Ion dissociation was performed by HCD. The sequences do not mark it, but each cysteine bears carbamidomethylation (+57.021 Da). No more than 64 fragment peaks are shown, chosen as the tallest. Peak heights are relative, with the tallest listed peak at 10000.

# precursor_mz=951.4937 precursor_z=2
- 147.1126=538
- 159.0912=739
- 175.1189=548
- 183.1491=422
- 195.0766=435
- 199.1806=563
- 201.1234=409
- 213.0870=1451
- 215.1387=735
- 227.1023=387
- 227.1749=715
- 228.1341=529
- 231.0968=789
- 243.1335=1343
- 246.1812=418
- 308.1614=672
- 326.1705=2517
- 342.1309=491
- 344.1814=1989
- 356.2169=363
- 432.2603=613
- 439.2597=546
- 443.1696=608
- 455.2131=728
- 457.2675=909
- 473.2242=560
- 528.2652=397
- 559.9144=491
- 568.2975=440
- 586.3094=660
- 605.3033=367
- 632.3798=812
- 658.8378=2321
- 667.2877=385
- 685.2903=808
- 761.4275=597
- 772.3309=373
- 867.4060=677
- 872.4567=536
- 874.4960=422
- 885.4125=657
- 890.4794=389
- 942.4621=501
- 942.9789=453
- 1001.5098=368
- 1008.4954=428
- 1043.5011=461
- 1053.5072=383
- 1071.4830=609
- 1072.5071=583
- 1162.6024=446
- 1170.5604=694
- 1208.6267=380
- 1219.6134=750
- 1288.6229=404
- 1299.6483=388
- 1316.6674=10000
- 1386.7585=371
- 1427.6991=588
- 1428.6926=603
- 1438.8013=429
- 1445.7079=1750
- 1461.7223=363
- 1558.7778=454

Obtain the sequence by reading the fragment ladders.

Converting the precursor at m/z 951.4937 (2+) to neutral mass gives 1900.973 Da.

With water plus a proton (19.018) as the starting point, the y ladder from the C-terminus reads:
y1 147.1126: +128.0948 = K
y2 246.1812: +99.0686 = V
y3 432.2603: +186.0791 = W
y5 632.3798: +200.1195 = a gap that may be L/I + S, or T + V (this step gives no order)
y6 761.4275: +129.0477 = E
y7 874.4960: +113.0685 = L/I
y9 1162.6024: +288.1064 = a gap that may be C(+57.02) + K, or C(+57.02) + Q (this step gives no order)
y10 1219.6134: +57.0110 = G
y11 1316.6674: +97.0540 = P
y12 1445.7079: +129.0405 = E
y13 1558.7778: +113.0699 = L/I
From the final y ion to the full peptide (MH+): 343.20 = unidentified residues

From a start of one proton (1.007), the b ions read from the N-terminal end:
b2 231.0968: +230.0895 = a gap that may be E + T, or M + V (this step gives no order)
b3 344.1814: +113.0846 = L/I
b4 457.2675: +113.0861 = L/I
b5 586.3094: +129.0419 = E

That gives <230.0895>LLEPG<288.1064>LE<200.1195>WVK; these steps do not settle the rest. Read L as L or I.

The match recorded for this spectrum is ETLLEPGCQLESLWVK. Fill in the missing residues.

ET weighs 230.090, for the gap of 230.0895.
C(+57.02)Q weighs 288.089, for the gap of 288.1064.
SL weighs 200.116, for the gap of 200.1195.
The peptide's calculated mass is 1900.960 Da.

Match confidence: probable
Interpreted peaks: 1316.6674 y11, 326.1705 b3-H2O, 658.8378 y11^2, 344.1814 b3, 1445.7079 y12, 213.0870 b2-H2O, 243.1335 internal LE, 457.2675 b4, 632.3798 y5, 231.0968 b2, 1219.6134 y10, 159.0912 imm(W), 215.1387 internal TL, 227.1749 internal LL, 586.3094 b5, 432.2603 y3, 443.1696 internal PGCQ, 1428.6926 y12-NH3, 761.4275 y6, 1427.6991 y12-H2O, 199.1806 internal LL-CO, 439.2597 b4-H2O, 147.1126 y1, 1558.7778 y13, 942.9789 precursor-NH3^2, 1162.6024 y9, 568.2975 b5-H2O, 874.4960 y7, 246.1812 y2, 201.1234 internal SL, 1299.6483 y11-NH3, 227.1023 internal EP, 356.2169 internal LLE